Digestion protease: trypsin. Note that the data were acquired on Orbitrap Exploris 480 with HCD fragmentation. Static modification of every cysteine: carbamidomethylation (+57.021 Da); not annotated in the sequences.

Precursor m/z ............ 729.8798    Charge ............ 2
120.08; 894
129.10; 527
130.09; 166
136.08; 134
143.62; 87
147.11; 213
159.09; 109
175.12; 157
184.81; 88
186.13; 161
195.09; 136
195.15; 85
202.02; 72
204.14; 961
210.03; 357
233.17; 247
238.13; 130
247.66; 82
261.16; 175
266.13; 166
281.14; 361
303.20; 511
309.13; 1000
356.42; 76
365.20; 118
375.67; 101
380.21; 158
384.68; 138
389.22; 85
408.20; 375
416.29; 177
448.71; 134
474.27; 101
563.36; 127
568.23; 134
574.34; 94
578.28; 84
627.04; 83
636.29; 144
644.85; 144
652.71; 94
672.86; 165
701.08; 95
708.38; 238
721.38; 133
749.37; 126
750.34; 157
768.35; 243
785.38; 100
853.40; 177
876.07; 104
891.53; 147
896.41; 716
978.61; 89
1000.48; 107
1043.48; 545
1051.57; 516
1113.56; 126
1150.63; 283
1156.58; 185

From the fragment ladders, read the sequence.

The precursor ion (m/z 729.8798, charge 2+) has a neutral mass of 1457.745 Da.

We read the y series from the C-terminus, starting from water plus a proton (19.018):
y1 147.11: +128.09 = K
y2 204.14: +57.03 = G
y3 303.20: +99.06 = V
y4 416.29: +113.09 = L/I
y5 563.36: +147.07 = F
y? 891.53: +328.17 = an unread stretch
y? 1051.57: +160.04 = C(+57.02)
y? 1150.63: +99.06 = V
From: last y ion; to: whole peptide (MH+); difference: 308.12 = an unread stretch

In the b series, reading runs from the N-terminus and begins at a proton (1.007):
b? 309.13: +308.12 = an unread stretch
b? 408.20: +99.07 = V
b? 568.23: +160.03 = C(+57.02)
b? 768.35: +200.12 = possibly L/I + S, or T + V
b? 896.41: +128.06 = Q
b? 1043.48: +147.07 = F
b? 1156.58: +113.10 = L/I
(MH+ - H2O) less the final b ion: 284.16 = possibly Q + R

Partial sequence: {308.12}VC{200.12}QFLVGK. I and L are not distinguished.

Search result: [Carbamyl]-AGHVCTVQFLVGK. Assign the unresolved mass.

- [Carbamyl]-AGH: calculated 308.123, observed 308.12
- TV: calculated 200.116, observed 200.12
Whole peptide: calculated 1457.745 Da, measured 1457.745.

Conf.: high
Peak labels: 147.11 y1 | 204.14 y2 | 303.20 y3 | 416.29 y4 | 563.36 y5 | 891.53 y8 | 1051.57 y9 | 1150.63 y10 | 672.86 y12(2+) | 309.13 b3 | 408.20 b4 | 568.23 b5 | 768.35 b7 | 384.68 b7(2+) | 896.41 b8 | 448.71 b8(2+) | 1043.48 b9 | 1156.58 b10 | 129.10 y1-H2O | 130.09 y1-NH3 | 186.13 y2-H2O | 750.34 b7-H2O | 375.67 b7-H2O(2+) | 281.14 a3 | 380.21 a4 | 721.38 precursor-NH3(2+) | 195.09 internal GH | 233.17 internal FL-CO | 261.16 internal FL | 389.22 internal QFL | 120.08 F immonium